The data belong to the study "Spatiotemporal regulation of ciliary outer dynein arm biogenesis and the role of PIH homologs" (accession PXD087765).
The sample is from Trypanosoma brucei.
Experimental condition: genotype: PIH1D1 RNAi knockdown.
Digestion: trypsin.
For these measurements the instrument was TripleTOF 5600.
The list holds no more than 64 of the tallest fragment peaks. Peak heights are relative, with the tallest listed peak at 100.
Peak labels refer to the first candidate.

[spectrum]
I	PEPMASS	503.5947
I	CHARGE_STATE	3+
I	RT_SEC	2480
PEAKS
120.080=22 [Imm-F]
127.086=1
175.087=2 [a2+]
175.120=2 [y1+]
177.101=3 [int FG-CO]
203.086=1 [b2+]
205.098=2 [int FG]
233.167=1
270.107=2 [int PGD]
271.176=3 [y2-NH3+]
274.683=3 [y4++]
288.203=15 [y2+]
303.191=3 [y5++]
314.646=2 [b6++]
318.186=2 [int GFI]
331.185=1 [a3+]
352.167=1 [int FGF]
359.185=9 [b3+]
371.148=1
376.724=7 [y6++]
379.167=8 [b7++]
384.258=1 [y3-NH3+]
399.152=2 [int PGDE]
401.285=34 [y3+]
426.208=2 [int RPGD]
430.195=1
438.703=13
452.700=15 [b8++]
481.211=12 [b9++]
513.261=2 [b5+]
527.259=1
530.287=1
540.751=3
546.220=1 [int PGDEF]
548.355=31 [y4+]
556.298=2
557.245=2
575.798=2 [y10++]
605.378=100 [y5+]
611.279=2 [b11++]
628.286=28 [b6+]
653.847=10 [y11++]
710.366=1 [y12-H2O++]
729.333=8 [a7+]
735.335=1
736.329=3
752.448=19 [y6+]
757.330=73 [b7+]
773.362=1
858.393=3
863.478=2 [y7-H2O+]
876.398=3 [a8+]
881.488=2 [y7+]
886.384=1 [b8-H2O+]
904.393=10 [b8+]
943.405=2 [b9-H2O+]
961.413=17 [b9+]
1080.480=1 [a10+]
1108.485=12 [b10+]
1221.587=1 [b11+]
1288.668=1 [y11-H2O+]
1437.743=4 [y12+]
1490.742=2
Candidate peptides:
1. AMRPGDEFGFIIR | 0.99
Calculated mass: 1507.7606 Da
Matched intensity: 93%
Protein's organism: Trypanosoma brucei
Measured neutral mass: 1507.762 Da
Stretches of unproven order: P4-G5